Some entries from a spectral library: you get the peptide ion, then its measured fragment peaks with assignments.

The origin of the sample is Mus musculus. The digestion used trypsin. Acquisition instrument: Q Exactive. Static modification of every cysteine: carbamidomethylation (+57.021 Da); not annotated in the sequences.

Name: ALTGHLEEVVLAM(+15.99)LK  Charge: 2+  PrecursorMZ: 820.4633
788.462 ... 100 precursor-CH4SO^2
1049.563 ... 62 b10
950.498 ... 62 b9
369.223 ... 58
480.259 ... 58 b5
260.197 ... 56 y2
452.262 ... 55 a5
147.113 ... 53 y1
129.103 ... 51 y1-H2O
136.076 ... 46
697.403 ... 43
983.575 ... 43 y9-CH4SO
173.092 ... 40
1096.673 ... 39
1088.573 ... 39
157.134 ... 38 a2
812.432 ... 36
1251.632 ... 35
617.358 ... 34
296.135 ... 34 TGH internal
185.129 ... 33 b2
286.176 ... 32 b3
120.081 ... 32
407.232 ... 32 y3
1160.657 ... 31 y10
1047.577 ... 31 y9
478.270 ... 30 y4
649.362 ... 29 y11^2
925.508 ... 29
1233.692 ... 29 b12
851.429 ... 28 b8
593.339 ... 27 b6
145.097 ... 27
722.378 ... 26 b7
525.287 ... 24 b10^2
352.199 ... 23
195.088 ... 23 GH internal
565.344 ... 23 a6
591.356 ... 22 y5
268.166 ... 21 b3-H2O
130.086 ... 21 y1-NH3
728.399 ... 21 y13^2
175.119 ... 20
251.151 ... 20 HL internal
226.119 ... 20
779.962 ... 19
1162.646 ... 19 b11
1354.684 ... 19
1353.674 ... 18
343.236 ... 17 y3-CH4SO
690.420 ... 17 y6
696.407 ... 13
159.092 ... 11
414.272 ... 11 y4-CH4SO
409.218 ... 11 LTGH internal
753.434 ... 10
215.139 ... 10 LT internal
527.357 ... 10 y5-CH4SO
1195.495 ... 10
659.374 ... 9
197.129 ... 9 LT-H2O internal
865.433 ... 9
201.124 ... 9
360.197 ... 9
Conf.: firm